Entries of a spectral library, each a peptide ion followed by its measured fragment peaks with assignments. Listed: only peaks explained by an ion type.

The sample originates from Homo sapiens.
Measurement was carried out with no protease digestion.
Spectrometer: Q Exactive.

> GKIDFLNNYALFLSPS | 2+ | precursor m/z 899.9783
120.079:16 = imm F
136.075:6 = imm Y
185.092:15 = y_2-H2O
186.123:4 = b_2
201.125:2 = int. LS
203.102:100 = y_2
233.164:4 = int. FL-CO
235.108:3 = int. YA
261.159:6 = int. FL
272.124:5 = y_3-H2O
281.200:2 = b_3-H2O
290.135:30 = y_3
299.208:2 = b_3
348.191:3 = int. YAL
376.186:4 = int. IDF
385.207:2 = y_4-H2O
414.235:3 = b_4
550.291:2 = y_5
561.305:4 = b_5
625.333:2 = b_11(2+)
646.388:3 = a_6
674.386:6 = b_6
1065.534:3 = b_9
1119.560:4 = b_10-NH3
1136.576:15 = b_10
1231.643:8 = b_11-H2O
1249.660:36 = b_11
1379.697:4 = b_12-NH3
1396.729:18 = b_12
1509.799:21 = b_13
1579.812:6 = b_14-NH3
1596.836:30 = b_14
Match confidence: 0.99

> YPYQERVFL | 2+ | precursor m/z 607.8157
132.102:6 = y_1
136.076:100 = imm Y
233.129:29 = a_2
247.145:5 = int. VF
261.124:15 = b_2
279.170:6 = y_2
526.282:24 = y_8(2+)
663.383:12 = y_5
791.441:48 = y_6
954.506:61 = y_7
1051.559:32 = y_8
Match confidence: 0.99

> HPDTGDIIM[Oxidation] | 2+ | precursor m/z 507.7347
166.053:100 = y_1
213.086:2 = int. PD
215.139:5 = y_2-CH4SO
235.119:31 = b_2
279.137:24 = y_2
314.134:2 = int. PDT
332.135:11 = b_3-H2O
350.146:1 = b_3
389.130:2 = int. DTGD
451.194:2 = b_4
475.732:2 = parent-CH4SO(2+)
486.184:18 = int. PDTGD
599.267:10 = int. PDTGDI
605.231:40 = b_6-H2O
623.244:57 = b_6
708.330:27 = a_7
718.314:29 = b_7-H2O
736.329:88 = b_7
813.395:3 = y_8-CH4SO
821.413:13 = a_8
831.398:20 = b_8-H2O
849.411:33 = b_8
Match confidence: 0.99